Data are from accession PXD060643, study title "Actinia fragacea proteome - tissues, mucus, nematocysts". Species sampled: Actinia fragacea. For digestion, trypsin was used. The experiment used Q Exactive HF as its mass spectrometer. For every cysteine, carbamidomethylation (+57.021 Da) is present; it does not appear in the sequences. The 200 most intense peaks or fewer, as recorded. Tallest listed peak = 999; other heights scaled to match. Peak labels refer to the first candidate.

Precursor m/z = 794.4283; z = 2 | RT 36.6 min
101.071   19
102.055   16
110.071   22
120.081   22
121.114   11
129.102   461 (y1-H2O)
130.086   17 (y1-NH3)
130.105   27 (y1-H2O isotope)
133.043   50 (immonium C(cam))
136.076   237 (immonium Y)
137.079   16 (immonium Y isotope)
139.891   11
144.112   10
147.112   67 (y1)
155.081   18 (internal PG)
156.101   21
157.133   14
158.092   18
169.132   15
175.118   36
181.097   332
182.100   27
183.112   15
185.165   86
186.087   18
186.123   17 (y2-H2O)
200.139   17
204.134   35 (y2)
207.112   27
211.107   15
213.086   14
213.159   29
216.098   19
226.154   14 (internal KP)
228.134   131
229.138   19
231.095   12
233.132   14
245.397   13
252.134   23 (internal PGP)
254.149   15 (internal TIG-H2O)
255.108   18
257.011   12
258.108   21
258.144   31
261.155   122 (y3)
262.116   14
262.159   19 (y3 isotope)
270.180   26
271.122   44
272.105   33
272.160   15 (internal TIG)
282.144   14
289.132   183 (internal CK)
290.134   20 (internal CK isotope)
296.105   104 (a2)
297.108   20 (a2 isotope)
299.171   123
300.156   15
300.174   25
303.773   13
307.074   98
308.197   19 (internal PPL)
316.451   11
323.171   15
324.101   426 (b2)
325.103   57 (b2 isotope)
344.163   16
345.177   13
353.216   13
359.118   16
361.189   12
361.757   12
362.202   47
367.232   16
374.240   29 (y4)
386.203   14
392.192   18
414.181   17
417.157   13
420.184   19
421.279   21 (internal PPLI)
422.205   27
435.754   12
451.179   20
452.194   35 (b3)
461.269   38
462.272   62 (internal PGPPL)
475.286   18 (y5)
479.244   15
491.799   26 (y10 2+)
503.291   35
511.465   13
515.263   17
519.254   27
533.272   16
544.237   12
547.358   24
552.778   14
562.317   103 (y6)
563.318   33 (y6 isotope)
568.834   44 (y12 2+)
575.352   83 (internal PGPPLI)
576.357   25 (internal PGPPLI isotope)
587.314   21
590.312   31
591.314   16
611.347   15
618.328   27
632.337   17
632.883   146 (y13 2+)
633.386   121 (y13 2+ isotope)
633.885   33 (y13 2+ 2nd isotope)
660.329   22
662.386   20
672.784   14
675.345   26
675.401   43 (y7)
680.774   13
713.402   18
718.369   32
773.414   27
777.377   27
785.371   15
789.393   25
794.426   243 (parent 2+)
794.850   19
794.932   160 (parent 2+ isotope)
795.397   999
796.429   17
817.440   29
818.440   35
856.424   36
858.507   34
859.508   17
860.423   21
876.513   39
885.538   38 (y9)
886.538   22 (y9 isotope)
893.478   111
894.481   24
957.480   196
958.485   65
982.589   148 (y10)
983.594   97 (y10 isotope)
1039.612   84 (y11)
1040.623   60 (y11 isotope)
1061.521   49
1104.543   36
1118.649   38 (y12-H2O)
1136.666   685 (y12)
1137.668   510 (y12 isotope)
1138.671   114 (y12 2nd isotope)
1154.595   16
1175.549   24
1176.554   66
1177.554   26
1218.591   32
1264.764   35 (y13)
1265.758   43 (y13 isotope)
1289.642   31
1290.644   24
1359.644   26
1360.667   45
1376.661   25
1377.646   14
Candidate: YCKPGPPLISTIGGK
Conf.: 0.99
PTMs: only the fixed ones; Calculated monoisotopic mass: 1586.8490 Da; Mass error: -4.4 ppm; Explained intensity: 53%; Backbone bonds with an ion: 12 of 14; From protein: Fasciclin-2-like isoform X1 (LOC116302270, A0A6P8ILU3); Neutral mass: 1586.842 Da; Order taken from the database: Y1-C2, P7-L8
Likely co-fragmented peptide: INALDNEVQEVNTK [z=2] - 228.134 (b2), 299.171 (b3), 362.202 (y3), 461.269 (y4), 590.312 (y5), 718.369 (y6), 817.440 (y7), 1175.549 (y10)